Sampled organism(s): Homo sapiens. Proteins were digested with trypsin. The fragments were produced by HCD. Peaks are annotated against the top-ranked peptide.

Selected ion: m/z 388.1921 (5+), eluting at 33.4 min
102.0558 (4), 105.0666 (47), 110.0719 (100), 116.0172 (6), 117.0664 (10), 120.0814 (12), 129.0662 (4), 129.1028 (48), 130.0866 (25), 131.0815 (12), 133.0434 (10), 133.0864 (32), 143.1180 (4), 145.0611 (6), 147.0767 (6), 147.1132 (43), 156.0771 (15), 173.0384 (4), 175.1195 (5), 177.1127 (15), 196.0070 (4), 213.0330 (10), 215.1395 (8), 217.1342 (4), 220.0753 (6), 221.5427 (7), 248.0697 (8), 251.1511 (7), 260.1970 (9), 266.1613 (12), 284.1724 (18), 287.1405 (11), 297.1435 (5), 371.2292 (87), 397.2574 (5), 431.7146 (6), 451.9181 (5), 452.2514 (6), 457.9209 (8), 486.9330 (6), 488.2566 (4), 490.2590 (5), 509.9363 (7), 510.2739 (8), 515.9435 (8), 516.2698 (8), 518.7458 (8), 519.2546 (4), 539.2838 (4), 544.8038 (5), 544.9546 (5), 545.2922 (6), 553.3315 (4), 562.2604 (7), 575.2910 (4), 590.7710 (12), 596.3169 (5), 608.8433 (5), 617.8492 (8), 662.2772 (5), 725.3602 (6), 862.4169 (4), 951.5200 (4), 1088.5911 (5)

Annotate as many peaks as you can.
110.0719 = immonium H; 129.1028 = y1-H2O; 147.1132 = y1; 130.0866 = y1-NH3; 284.1724 = y2; 266.1613 = y2-H2O; 133.0434 = immonium C(cam); 515.9435 = y13 3+; 617.8492 = y10 2+; 457.9209 = y11 3+; 248.0697 = b2; 486.9330 = y12 3+; 545.2922 = y14 3+ isotope; 220.0753 = a2; 397.2574 = y3; 544.9546 = y14 3+; 608.8433 = y10-H2O 2+; 553.3315 = y9 2+; 102.0558 = immonium E

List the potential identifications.
SC[Carbamidomethyl]GSSSHENRPLDLLHK (0.99)